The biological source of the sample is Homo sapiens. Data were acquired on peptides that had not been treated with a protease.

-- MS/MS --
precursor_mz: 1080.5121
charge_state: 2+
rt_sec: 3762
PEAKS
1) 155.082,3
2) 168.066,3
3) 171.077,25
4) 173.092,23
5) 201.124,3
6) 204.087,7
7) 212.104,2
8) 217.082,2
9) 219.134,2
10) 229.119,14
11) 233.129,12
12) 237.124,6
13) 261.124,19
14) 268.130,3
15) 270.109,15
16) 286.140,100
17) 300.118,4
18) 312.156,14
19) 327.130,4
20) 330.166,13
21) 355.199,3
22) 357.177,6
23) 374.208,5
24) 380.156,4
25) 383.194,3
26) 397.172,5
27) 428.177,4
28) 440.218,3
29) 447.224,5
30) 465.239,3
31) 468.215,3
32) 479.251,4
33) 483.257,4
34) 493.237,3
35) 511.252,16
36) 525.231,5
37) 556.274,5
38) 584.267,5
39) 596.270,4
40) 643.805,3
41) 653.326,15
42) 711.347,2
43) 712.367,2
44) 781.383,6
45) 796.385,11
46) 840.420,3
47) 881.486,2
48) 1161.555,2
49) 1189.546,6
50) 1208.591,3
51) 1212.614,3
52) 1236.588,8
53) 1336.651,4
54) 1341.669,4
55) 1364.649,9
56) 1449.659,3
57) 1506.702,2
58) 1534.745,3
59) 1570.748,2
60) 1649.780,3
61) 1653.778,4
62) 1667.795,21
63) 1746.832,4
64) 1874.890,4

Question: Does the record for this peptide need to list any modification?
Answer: No, none to report.

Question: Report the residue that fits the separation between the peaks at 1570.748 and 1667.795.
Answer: The difference is 97.047, which corresponds to proline (P), residue mass 97.053.

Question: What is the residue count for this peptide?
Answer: It has 18 residues.

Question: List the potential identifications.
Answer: LDTYPNDETTERVFPYIS
Confidence: high, 99%
Runners-up: nothing close

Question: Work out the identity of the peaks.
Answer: 219.134 y2, 479.251 y4, 881.486 y7, 1341.669 y11, 1570.748 y13, 1667.795 y14, 229.119 b2, 330.166 b3, 1649.780 y14-H2O, 312.156 b3-H2O, 201.124 a2